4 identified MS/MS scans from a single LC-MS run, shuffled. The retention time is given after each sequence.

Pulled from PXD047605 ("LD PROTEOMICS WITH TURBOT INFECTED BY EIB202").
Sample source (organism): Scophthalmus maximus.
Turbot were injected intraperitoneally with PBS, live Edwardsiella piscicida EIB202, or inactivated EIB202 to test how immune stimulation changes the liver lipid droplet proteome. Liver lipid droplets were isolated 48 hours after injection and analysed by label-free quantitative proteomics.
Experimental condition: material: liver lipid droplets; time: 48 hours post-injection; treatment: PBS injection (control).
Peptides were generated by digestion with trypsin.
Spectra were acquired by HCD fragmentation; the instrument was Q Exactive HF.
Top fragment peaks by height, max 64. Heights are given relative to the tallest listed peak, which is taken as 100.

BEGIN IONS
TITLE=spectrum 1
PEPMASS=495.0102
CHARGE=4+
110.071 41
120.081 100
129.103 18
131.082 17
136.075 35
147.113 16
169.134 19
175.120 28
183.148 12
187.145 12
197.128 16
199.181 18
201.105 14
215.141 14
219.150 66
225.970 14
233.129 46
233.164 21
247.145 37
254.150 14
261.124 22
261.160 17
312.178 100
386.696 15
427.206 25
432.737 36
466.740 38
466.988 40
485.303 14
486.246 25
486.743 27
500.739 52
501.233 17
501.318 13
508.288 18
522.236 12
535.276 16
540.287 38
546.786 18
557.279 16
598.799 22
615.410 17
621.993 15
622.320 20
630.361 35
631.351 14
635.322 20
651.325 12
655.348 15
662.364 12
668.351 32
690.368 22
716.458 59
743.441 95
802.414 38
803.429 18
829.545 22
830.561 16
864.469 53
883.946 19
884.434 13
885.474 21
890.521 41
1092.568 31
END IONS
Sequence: IPYFNIHPMPVQLN(deam)HR (0.99)
Labelled peaks:
mz,ion
175.12,y1
312.18,y2
427.21,y3
540.29,y4
668.35,y5
864.47,y7
432.74,y7(2+)
1092.57,y9
546.79,y9(2+)
486.25,y12(3+)
802.41,y13(2+)
535.28,y13(3+)
883.95,y14(2+)
621.99,y15(3+)
466.74,y15(4+)
635.32,b5
885.47,b7
557.28,b9(2+)
655.35,b11(2+)
651.33,y5-NH3
183.15,a2
169.13,PV-CO internal
197.13,PV internal
233.13,PY-CO internal
261.12,PY internal
522.24,PYFN internal
110.07,immonium H
120.08,immonium F
136.08,immonium Y
466.99,y15(4+) isotope
Elution time: 50.9 minutes

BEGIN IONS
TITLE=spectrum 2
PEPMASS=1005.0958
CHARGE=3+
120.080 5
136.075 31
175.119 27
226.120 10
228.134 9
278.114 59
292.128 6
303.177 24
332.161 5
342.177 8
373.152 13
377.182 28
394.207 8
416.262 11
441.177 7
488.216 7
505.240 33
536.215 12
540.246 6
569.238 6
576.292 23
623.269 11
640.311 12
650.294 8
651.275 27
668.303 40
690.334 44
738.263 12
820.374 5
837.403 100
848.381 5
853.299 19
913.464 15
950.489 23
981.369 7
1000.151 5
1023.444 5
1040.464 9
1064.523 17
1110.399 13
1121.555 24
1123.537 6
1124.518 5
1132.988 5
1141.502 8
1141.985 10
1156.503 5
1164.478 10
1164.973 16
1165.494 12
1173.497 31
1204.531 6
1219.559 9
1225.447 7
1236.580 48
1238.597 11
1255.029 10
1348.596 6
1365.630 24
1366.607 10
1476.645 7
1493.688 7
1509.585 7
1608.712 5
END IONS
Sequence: YNVQYPQM(ox)YSDDQEN(deam)GNIFNC(cam)IQR (0.95)
Labelled peaks:
mz,ion
175.12,y1
303.18,y2
416.26,y3
576.29,y4
690.33,y5
837.40,y6
950.49,y7
1064.52,y8
1121.56,y9
1236.58,y10
1365.63,y11
1493.69,y12
1608.71,y13
1173.50,y19(2+)
1255.03,y20(2+)
278.11,b2
377.18,b3
505.24,b4
668.30,b5
1040.46,b8
820.37,y6-NH3
1219.56,y10-NH3
1348.60,y11-NH3
1476.65,y12-NH3
1164.48,y19-H2O(2+)
1164.97,y19-NH3(2+)
488.22,b4-NH3
650.29,b5-H2O
651.28,b5-NH3
640.31,a5
226.12,PQ internal
228.13,VQ internal
292.13,QY internal
342.18,NVQ internal
373.15,PQM(ox) internal
536.22,YPQM(ox) internal
120.08,immonium F
136.08,immonium Y
Elution time: 49.3 minutes

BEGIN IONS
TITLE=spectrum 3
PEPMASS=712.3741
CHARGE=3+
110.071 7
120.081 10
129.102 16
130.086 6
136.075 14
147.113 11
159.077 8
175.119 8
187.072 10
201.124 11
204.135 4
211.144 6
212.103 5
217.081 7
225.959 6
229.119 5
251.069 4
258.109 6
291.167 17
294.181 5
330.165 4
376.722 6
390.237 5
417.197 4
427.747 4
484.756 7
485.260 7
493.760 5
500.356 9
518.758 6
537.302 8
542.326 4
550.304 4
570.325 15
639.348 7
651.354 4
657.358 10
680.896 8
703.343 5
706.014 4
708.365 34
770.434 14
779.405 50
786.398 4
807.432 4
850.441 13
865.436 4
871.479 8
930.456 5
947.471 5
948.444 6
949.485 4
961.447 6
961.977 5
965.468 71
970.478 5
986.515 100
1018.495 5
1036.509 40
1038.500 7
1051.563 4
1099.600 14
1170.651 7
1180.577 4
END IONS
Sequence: KIDNVSLTDIAN(deam)AAGNFVSGK (0.99)
Labelled peaks:
mz,ion
147.11,y1
204.14,y2
291.17,y3
390.24,y4
537.30,y5
651.35,y6
708.37,y7
779.41,y8
850.44,y9
965.47,y10
1036.51,y11
518.76,y11(2+)
947.47,y19(2+)
570.33,b5
657.36,b6
770.43,b7
871.48,b8
986.52,b9
493.76,b9(2+)
1099.60,b10
550.30,b10(2+)
1170.65,b11
129.10,y1-H2O
130.09,y1-NH3
948.44,y10-NH3
1018.50,y11-H2O
639.35,b6-H2O
376.72,b7-H2O(2+)
484.76,b9-H2O(2+)
542.33,a5
159.08,AN(deam)-CO internal
187.07,AN(deam) internal
201.12,SL internal
217.08,TD internal
229.12,ID internal
258.11,AN(deam)A internal
330.17,LTD internal
417.20,SLTD internal
120.08,immonium F
485.26,b9-H2O(2+) isotope
Elution time: 48.8 minutes

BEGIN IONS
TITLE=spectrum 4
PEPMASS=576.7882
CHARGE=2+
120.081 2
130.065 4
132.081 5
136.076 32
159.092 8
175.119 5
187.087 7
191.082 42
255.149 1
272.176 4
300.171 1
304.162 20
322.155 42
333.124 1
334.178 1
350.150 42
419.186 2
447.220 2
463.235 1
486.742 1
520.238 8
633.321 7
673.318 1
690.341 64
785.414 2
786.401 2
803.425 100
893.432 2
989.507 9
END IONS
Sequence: YWLGLTDER (0.99)
Labelled peaks:
mz,ion
175.12,y1
304.16,y2
419.19,y3
520.24,y4
633.32,y5
690.34,y6
803.43,y7
989.51,y8
350.15,b2
463.24,b3
673.32,y6-NH3
785.41,y7-H2O
786.40,y7-NH3
486.74,y8-NH3(2+)
322.16,a2
272.18,WL-CO internal
300.17,WL internal
136.08,immonium Y
159.09,immonium W
Elution time: 44.2 minutes